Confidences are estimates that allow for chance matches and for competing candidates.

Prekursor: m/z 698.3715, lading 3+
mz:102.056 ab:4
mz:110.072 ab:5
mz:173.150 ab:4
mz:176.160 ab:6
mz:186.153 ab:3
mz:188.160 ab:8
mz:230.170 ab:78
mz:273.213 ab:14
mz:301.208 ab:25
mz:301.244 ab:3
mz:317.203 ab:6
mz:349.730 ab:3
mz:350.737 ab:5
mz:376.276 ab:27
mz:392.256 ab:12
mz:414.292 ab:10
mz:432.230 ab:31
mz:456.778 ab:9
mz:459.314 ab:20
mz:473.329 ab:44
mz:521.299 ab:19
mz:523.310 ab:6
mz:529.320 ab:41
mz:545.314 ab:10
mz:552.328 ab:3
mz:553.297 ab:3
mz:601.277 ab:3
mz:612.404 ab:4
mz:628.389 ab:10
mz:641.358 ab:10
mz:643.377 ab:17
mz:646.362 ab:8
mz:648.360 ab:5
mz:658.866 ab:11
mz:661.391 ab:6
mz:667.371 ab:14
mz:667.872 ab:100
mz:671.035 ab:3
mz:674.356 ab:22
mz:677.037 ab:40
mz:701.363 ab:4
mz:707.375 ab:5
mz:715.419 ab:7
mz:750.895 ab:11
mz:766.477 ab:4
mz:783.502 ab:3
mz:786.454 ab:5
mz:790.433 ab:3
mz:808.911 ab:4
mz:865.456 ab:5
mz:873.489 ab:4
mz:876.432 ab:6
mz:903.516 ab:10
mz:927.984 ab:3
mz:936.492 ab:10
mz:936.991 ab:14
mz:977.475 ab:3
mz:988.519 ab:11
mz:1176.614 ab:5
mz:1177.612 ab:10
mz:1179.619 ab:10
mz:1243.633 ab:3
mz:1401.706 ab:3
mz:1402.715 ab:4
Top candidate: [TMT6plex]-ALDVSASDEEM[Oxidation]ARPK[TMT6plex], 99%
Modifications: a TMT 6/10/11-plex tag on the N-terminus, oxidation on M11 and a TMT 6/10/11-plex tag on K15 | Formula: C82[13C]8H151N21[15N]2O31S | Calculated mass: 2092.0876 Da | Matched intensity: 44% | Backbone bonds with an ion: 11 of 14 | Protein: Acylamino-acid-releasing enzyme (Apeh, Q8R146) | Residues: 181-195 | Taxon: Mus musculus | Precursor neutral mass: 2092.093 Da | Order taken from the database: E9-M11, A12-R13
Annotated peaks:
mz:102.056 ab:4 ann:immonium E
mz:110.072 ab:5 ann:?
mz:173.150 ab:4 ann:?
mz:176.160 ab:6 ann:?
mz:186.153 ab:3 ann:?
mz:188.160 ab:8 ann:?
mz:230.170 ab:78 ann:tag ion
mz:273.213 ab:14 ann:a1
mz:301.208 ab:25 ann:b1
mz:301.244 ab:3 ann:?
mz:317.203 ab:6 ann:?
mz:349.730 ab:3 ann:?
mz:350.737 ab:5 ann:y4²⁺
mz:376.276 ab:27 ann:y1
mz:392.256 ab:12 ann:?
mz:414.292 ab:10 ann:b2
mz:432.230 ab:31 ann:?
mz:456.778 ab:9 ann:?
mz:459.314 ab:20 ann:?
mz:473.329 ab:44 ann:y2
mz:521.299 ab:19 ann:y7-CH4SO²⁺
mz:523.310 ab:6 ann:?
mz:529.320 ab:41 ann:b3
mz:545.314 ab:10 ann:?
mz:552.328 ab:3 ann:?
mz:553.297 ab:3 ann:y7²⁺
mz:601.277 ab:3 ann:?
mz:612.404 ab:4 ann:y3-NH3
mz:628.389 ab:10 ann:b4
mz:641.358 ab:10 ann:?
mz:643.377 ab:17 ann:?
mz:646.362 ab:8 ann:?
mz:648.360 ab:5 ann:?
mz:658.866 ab:11 ann:?
mz:661.391 ab:6 ann:?
mz:667.371 ab:14 ann:?
mz:667.872 ab:100 ann:?
mz:671.035 ab:3 ann:?
mz:674.356 ab:22 ann:?
mz:677.037 ab:40 ann:p-CH4SO³⁺
mz:701.363 ab:4 ann:?
mz:707.375 ab:5 ann:?
mz:715.419 ab:7 ann:b5
mz:750.895 ab:11 ann:?
mz:766.477 ab:4 ann:?
mz:783.502 ab:3 ann:y5-CH4SO
mz:786.454 ab:5 ann:b6
mz:790.433 ab:3 ann:?
mz:808.911 ab:4 ann:?
mz:865.456 ab:5 ann:?
mz:873.489 ab:4 ann:b7
mz:876.432 ab:6 ann:?
mz:903.516 ab:10 ann:?
mz:927.984 ab:3 ann:?
mz:936.492 ab:10 ann:?
mz:936.991 ab:14 ann:?
mz:977.475 ab:3 ann:?
mz:988.519 ab:11 ann:b8
mz:1176.614 ab:5 ann:?
mz:1177.612 ab:10 ann:?
mz:1179.619 ab:10 ann:?
mz:1243.633 ab:3 ann:?
mz:1401.706 ab:3 ann:?
mz:1402.715 ab:4 ann:?

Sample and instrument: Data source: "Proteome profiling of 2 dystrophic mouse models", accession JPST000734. The biological material was derived from Mus musculus. Recorded for this sample: strain: C57BL/6 background; material: tibialis anterior muscle; health: mixed: healthy and Duchenne muscular dystrophy models; multiplexed genotypes: wild type, mdx, mdx52 (3 mice each); fraction: IEF fraction 37. The protease here was trypsin. Which instrument and fragmentation? Q Exactive and HCD.